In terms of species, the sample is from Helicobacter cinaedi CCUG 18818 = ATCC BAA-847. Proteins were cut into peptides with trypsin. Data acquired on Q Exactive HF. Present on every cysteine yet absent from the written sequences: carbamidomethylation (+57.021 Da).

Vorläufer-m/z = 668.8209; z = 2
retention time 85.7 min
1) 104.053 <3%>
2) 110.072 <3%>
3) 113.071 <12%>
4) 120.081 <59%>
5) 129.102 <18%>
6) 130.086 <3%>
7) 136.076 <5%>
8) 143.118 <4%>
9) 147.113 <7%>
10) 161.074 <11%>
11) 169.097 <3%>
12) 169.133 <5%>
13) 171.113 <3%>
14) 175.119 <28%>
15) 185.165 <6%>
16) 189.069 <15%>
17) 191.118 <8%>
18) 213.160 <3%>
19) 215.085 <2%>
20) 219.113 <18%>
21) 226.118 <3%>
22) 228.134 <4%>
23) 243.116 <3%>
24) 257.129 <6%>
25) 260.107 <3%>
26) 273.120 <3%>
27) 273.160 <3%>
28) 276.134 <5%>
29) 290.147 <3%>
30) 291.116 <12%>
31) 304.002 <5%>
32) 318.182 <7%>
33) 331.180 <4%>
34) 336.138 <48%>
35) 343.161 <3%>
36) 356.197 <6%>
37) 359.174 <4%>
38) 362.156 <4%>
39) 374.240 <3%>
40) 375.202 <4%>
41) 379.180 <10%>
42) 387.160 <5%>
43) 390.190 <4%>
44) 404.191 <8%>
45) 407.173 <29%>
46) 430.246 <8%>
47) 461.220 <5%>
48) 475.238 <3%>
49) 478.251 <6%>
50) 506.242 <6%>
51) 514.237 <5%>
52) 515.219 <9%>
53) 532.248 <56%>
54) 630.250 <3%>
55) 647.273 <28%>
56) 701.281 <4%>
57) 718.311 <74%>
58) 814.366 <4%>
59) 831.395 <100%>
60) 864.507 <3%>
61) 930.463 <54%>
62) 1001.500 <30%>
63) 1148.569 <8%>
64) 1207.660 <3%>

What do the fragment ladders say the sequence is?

The precursor ion at m/z 668.8209 carries charge 2+, so its neutral mass is 1335.627 Da.

y ions in order from the C-terminus, measured from water plus a proton (19.018):
y1 175.119: +156.101 = R
y2 290.147: +115.028 = D
y3 404.191: +114.044 = N
y4 532.248: +128.057 = Q
y5 647.273: +115.025 = D
y6 718.311: +71.038 = A
y7 831.395: +113.084 = L/I
y8 930.463: +99.068 = V
y9 1001.500: +71.037 = A
y10 1148.569: +147.069 = F
Interval from the last y ion to the full peptide (MH+): 188.07 = a gap, perhaps G + M, or S + T

b ions, from the N-terminus, starting at a proton (1.007):
b2 189.069: +188.062 = a gap, perhaps G + M, or S + T
b3 336.138: +147.069 = F
b4 407.173: +71.035 = A
b5 506.242: +99.069 = V

Result: {188.062}FAVLADQNDR, incomplete where a mass is shown. L is written for L/I.

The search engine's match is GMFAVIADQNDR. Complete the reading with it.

188.062: GM, 188.062 by calculation
Total: 1335.624 Da calculated, 1335.627 Da from the precursor.

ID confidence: almost certain, 99%
Peaks accounted for: {"y7": 831.40, "y6": 718.31, "immonium F": 120.08, "y4": 532.25, "y8": 930.46, "b3": 336.14, "y9": 1001.50, "b4": 407.17, "y5": 647.27, "y1": 175.12, "internal FA": 219.11, "b2": 189.07, "a2": 161.07, "a4": 379.18, "y4-NH3": 515.22, "internal FA-CO": 191.12, "y3": 404.19, "y10": 1148.57, "internal FAV": 318.18, "a5": 478.25, "b5": 506.24, "internal VI-CO": 185.17, "y4-H2O": 514.24, "y3-NH3": 387.16, "y7-NH3": 814.37, "y6-NH3": 701.28, "internal AV-CO": 143.12, "immonium M": 104.05, "y5-NH3": 630.25, "internal VI": 213.16, "y2": 290.15, "internal AV": 171.11, "y2-NH3": 273.12}